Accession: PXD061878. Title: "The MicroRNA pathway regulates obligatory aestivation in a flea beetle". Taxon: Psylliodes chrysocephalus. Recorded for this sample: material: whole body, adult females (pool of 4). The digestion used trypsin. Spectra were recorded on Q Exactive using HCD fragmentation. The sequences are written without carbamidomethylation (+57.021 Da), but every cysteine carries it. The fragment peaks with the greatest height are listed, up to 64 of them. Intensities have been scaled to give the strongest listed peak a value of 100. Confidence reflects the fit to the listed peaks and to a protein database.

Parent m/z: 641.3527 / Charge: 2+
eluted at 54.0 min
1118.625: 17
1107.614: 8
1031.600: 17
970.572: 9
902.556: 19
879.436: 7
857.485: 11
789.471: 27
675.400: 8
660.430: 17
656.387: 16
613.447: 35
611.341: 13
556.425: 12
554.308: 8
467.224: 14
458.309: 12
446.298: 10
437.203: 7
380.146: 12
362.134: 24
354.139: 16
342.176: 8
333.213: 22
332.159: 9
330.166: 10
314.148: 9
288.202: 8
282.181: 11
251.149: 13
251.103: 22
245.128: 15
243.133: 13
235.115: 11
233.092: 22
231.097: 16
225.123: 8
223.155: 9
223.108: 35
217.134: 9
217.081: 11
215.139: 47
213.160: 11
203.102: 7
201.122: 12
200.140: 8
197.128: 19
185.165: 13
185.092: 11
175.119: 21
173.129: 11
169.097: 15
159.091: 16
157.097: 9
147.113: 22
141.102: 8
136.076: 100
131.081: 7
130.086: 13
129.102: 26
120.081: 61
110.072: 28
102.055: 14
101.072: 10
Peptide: YSELETLISVK (confident)
Chemical formula: C58H96N12O20; Mass error: +3.5 ppm; Protein match: CAP-Gly domain-containing protein (PSYICH_LOCUS9018, A0A9P0CV87); Organism: Psylliodes chrysocephalus; Observed mass: 1280.691 Da
Labelled peaks:
mz,ion
102.055,imm E
129.102,y1-18
130.086,y1-17
136.076,imm Y
147.113,y1
223.108,a2
233.092,b2-18
251.103,b2
330.166,internal-SEL
333.213,y3
362.134,b3-18
380.146,b3
446.298,y4
660.430,y6
789.471,y7
902.556,y8
1031.600,y9
1118.625,y10